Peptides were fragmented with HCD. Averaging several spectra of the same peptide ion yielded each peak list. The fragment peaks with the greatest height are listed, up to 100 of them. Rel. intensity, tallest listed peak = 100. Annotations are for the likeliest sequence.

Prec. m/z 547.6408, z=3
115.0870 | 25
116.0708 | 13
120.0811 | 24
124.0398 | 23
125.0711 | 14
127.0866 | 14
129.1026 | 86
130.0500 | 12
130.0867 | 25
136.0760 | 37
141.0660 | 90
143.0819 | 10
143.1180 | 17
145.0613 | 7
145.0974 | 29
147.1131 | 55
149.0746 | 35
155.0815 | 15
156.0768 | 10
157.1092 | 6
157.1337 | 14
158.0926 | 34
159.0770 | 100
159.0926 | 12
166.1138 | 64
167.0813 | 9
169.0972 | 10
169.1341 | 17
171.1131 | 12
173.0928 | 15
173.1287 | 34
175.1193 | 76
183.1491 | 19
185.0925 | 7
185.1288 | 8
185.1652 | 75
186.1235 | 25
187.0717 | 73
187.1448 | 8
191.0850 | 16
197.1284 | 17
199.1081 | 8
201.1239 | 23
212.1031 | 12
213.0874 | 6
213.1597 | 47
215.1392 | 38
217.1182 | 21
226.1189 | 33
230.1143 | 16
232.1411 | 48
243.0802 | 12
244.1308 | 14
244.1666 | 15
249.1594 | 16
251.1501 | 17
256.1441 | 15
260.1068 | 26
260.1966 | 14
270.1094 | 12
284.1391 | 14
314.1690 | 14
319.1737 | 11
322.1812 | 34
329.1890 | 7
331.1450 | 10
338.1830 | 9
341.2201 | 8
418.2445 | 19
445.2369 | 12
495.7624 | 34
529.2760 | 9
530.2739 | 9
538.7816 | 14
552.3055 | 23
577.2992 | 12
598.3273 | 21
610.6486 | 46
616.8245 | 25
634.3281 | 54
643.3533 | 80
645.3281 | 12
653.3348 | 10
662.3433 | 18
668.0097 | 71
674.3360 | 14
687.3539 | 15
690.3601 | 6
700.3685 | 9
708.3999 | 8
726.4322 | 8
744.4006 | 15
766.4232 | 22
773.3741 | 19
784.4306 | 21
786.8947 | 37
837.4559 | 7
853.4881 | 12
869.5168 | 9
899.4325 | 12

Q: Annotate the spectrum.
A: b2-17^2 (127.0866) | y1-18 (157.1092) | y1-17 (158.0926) | y1 (175.1193) | y2 (232.1411) | y3 (319.1737) | y6^2 (322.1812) | y4 (418.2445) | y5-17 (529.2760) | b5 (598.3273) | y6 (643.3533) | y7 (744.4006) | b7-18 (766.4232) | b7 (784.4306)

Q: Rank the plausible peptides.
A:
  IRAEQVSITPQVSGR: 99%

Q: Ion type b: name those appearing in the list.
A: b5 and b7.